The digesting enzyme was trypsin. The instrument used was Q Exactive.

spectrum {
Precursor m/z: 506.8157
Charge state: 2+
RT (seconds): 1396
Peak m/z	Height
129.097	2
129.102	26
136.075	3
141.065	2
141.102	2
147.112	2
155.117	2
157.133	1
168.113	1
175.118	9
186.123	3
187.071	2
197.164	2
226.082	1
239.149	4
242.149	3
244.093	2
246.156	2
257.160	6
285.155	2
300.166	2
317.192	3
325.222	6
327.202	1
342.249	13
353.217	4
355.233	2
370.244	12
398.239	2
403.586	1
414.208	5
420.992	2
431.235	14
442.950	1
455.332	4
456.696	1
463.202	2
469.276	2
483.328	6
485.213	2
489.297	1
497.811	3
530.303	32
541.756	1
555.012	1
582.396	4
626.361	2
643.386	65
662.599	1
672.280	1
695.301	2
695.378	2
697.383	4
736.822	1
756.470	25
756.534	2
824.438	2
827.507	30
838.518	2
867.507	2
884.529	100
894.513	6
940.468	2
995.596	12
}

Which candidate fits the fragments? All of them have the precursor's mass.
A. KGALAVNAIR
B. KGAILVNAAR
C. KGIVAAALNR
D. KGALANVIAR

The answer is B. Matched b and y ions by option: 9 for A, 15 for B, 5 for C and 10 for D.

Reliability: confident, 99%
Peak assignments:
175.118,y(1)
246.156,y(2)
317.192,y(3)
431.235,y(4)
530.303,y(5)
643.386,y(6)
756.470,y(7)
827.507,y(8)
884.529,y(9)
186.123,b(2)
257.160,b(3)
370.244,b(4)
483.328,b(5)
582.396,b(6)
838.518,b(9)
300.166,y(3)-17
414.208,y(4)-17
626.361,y(6)-17
867.507,y(9)-17
168.113,b(2)-18
239.149,b(3)-18
353.217,b(4)-17
342.249,a(4)
455.332,a(5)
497.811,parent-18^2
242.149,internal-GAI
285.155,internal-VNA
327.202,internal-LVN
355.233,internal-GAIL
398.239,internal-LVNA